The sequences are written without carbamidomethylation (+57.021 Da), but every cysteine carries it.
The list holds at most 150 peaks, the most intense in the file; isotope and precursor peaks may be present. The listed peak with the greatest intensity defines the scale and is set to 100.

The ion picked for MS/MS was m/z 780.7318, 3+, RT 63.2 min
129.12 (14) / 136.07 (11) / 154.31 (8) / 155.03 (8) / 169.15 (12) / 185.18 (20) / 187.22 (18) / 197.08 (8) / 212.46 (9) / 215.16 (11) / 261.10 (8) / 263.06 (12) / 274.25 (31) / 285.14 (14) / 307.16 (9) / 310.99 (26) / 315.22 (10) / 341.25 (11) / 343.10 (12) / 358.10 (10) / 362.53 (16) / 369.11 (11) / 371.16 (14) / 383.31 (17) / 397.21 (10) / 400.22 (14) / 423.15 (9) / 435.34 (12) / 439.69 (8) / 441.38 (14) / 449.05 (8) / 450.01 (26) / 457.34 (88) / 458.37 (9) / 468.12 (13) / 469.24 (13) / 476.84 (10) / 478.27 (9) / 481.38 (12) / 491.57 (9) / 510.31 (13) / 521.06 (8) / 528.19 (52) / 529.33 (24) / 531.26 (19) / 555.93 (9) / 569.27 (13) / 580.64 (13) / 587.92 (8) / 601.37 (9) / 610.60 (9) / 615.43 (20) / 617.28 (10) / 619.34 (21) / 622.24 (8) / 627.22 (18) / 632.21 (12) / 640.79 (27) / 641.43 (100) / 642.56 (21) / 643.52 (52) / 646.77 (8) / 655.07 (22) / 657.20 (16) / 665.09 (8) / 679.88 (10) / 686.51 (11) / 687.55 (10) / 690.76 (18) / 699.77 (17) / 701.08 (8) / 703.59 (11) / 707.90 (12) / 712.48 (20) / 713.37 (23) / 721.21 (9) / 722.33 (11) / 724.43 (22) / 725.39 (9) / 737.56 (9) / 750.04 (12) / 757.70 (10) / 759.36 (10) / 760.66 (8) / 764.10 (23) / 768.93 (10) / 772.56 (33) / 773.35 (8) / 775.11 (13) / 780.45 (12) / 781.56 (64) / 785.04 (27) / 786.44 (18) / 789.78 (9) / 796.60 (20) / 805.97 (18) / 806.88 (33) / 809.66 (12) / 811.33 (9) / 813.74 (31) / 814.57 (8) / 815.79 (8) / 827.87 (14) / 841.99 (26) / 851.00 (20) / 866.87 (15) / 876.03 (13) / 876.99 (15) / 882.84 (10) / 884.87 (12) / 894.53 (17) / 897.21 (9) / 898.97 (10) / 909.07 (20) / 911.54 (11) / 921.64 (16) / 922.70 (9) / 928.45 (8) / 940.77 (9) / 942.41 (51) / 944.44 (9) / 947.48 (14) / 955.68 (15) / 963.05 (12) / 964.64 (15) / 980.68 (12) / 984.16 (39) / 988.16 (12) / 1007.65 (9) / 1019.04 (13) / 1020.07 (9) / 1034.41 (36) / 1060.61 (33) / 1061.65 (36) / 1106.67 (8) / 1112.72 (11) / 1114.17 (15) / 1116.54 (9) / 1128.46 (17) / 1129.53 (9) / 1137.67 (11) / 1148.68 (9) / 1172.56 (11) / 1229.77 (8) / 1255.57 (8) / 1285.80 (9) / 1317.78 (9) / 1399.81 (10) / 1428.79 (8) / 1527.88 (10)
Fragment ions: 400.22 [y4] | 457.34 [y5 +G] | 641.43 [y7 +LA] | 712.48 [y8 +A] | 813.74 [y9 +T] | 1112.72 [y12 +GIE] | 1034.41 [y21 2+] | 1114.17 [y22 2+ +C] | 274.25 [b2 +IC] | 1060.61 [b9] | 1285.80 [b12 +PAG] | 643.52 [b12 2+] | 1527.88 [b14 +IE] | 911.54 [b8-H2O] | 528.19 [y6 or y11 2+] | 942.41 [y10 or b18 2+] | 458.37 [y5 13C] | 642.56 [y7 13C] | 814.57 [y9 13C]
Rank 1: ICTATRPEMPAGIETALAGGAPR
Confidence: 99%
Formula: C98H166N30O32S2
Monoisotopic mass: 2339.1726 Da
Error: +0.4 ppm
Source protein: Class I SAM-dependent methyltransferase (KEC54_12840, A0AAX3WL78)
Neutral mass: 2339.174 Da
Order not shown by the fragments: T3-M9, P10-A11, I13-E14, L17-A18, G20-R23

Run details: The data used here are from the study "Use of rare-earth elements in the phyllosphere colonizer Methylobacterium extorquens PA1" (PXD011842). Sampled organism(s): Methylorubrum extorquens PA1. Experimental condition: strain: PA1; material: bacterial cells. For digestion, trypsin was used. Precursors were fragmented using HCD; instrument: Orbitrap Fusion. The fragment scans are low resolution (about ±0.5 m/z).